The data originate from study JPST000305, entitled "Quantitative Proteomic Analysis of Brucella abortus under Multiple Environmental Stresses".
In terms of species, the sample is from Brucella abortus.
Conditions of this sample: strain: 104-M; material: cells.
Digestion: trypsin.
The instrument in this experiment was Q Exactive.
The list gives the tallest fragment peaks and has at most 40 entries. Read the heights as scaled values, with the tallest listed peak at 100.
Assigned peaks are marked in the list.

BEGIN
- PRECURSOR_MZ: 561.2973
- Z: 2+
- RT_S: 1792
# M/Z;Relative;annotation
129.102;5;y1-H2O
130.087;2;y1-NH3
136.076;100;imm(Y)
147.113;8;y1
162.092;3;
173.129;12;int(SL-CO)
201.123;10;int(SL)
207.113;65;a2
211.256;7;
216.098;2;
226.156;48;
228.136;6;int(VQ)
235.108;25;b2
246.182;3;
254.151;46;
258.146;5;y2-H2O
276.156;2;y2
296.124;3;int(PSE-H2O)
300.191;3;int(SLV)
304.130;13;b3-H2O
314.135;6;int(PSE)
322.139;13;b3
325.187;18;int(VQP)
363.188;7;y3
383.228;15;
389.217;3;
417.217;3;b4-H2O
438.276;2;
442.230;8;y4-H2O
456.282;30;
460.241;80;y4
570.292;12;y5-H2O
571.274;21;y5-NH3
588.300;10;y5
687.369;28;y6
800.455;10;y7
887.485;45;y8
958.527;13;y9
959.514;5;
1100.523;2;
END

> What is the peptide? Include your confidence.
YASLVQPSEK [99%]

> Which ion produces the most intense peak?
What appears at m/z 136.076 is imm(Y), namely the immonium ion of tyrosine.

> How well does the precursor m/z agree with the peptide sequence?
A theoretical m/z of 561.2955 puts the error at +3.2 ppm.

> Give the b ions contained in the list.
b2 and b3.

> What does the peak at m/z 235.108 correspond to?
m/z 235.108 is due to b2, that is, the first 2 residues (YA), charge 1+.